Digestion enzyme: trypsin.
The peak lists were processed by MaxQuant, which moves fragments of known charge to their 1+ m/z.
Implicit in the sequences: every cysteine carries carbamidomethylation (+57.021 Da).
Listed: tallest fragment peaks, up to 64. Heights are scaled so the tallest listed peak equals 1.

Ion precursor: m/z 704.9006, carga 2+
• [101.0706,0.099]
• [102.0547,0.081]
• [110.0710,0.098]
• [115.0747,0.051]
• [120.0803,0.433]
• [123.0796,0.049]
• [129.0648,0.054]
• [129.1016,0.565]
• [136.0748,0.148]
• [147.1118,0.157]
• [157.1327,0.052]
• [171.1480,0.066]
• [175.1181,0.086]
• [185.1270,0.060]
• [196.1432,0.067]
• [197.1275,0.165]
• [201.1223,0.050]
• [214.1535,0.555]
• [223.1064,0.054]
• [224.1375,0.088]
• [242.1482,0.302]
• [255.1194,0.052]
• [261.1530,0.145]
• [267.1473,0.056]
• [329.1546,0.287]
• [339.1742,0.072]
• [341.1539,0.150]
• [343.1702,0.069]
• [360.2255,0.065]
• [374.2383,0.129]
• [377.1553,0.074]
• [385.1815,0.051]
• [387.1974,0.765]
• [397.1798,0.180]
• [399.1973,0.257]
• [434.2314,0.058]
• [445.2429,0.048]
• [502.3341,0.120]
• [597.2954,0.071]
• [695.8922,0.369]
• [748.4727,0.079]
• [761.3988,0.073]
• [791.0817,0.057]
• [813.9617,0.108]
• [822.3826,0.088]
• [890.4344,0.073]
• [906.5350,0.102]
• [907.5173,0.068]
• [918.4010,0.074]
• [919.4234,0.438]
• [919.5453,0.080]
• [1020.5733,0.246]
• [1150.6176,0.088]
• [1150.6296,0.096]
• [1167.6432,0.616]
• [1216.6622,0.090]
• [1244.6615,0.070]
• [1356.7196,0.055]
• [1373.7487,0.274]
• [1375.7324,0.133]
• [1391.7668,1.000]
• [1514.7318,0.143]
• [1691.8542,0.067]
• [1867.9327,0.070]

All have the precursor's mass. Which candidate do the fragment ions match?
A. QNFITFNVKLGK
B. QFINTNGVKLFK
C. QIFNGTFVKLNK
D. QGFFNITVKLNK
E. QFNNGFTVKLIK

The answer is C.

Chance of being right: 99%
Assignments: y10 = 1167.6432 | y1-H2O = 129.1016 | a2 = 214.1535 | imm F = 120.0803 | precursor-H2O²⁺ = 695.8922 | b2 = 242.1482 | y9 = 1020.5733 | y1 = 147.1118 | y2 = 261.1530 | y3 = 374.2383 | y4 = 502.3341 | y8 = 906.5350 | a1 = 101.0706 | y10-NH3 = 1150.6296 | b2-H2O = 224.1375 | y6 = 748.4727 | b8-NH3 = 890.4344 | b11-H2O = 1244.6615